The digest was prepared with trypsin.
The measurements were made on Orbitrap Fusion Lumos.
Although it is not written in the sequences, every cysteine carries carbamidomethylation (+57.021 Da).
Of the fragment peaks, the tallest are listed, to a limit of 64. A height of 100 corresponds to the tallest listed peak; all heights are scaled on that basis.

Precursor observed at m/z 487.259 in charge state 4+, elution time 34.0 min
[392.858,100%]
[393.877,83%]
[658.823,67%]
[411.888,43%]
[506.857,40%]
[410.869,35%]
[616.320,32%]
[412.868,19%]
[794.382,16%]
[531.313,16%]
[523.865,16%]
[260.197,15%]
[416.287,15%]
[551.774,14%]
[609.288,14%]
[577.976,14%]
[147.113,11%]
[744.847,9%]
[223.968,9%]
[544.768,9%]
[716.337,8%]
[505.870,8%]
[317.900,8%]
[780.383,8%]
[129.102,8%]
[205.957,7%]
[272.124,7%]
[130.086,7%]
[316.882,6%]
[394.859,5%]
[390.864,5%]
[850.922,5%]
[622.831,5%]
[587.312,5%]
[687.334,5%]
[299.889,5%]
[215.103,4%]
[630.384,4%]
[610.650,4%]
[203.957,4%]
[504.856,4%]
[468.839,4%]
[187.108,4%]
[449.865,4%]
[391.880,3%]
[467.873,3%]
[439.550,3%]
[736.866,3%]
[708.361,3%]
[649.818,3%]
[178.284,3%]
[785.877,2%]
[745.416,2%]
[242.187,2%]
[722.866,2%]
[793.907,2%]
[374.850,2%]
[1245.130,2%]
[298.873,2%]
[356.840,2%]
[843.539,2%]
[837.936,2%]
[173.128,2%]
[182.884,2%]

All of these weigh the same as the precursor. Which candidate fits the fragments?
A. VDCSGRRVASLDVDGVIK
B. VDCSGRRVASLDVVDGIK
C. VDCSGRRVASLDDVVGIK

Pick A, VDCSGRRVASLDVDGVIK. Matched b and y ions per candidate: 14 for A, 12 for B and 12 for C.

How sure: almost certain, 99%
Explained peaks: 147.113 [y1+]; 260.197 [y2+]; 416.287 [y4+]; 531.313 [y5+]; 630.384 [y6+]; 745.416 [y7+]; 577.976 [y16+++]; 616.320 [y17+++]; 215.103 [b2+]; 544.768 [b10++]; 658.823 [b12++]; 439.550 [b12+++]; 708.361 [b13++]; 794.382 [b15++]; 129.102 [y1-H2O+]; 130.086 [y1-NH3+]; 242.187 [y2-H2O+]; 649.818 [b12-H2O++]; 187.108 [a2+]; 272.124 [int. VDG]